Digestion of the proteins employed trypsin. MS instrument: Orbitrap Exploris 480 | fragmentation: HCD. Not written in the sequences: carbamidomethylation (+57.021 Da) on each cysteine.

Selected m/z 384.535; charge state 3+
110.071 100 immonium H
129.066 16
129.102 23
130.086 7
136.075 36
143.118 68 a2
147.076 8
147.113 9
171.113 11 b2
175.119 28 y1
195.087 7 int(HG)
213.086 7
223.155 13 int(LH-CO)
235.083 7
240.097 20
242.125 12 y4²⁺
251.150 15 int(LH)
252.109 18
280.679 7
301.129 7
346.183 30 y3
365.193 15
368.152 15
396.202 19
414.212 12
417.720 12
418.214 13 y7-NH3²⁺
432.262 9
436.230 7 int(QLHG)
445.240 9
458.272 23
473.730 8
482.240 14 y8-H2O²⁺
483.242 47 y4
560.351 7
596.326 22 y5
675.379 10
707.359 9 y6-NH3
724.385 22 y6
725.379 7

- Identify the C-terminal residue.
  Arginine (R)

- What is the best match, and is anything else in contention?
  AVEQQLHGNR
Reliability: 99%

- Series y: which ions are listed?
  y1, y3, y4, y5 and y6.

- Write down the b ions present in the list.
  b2.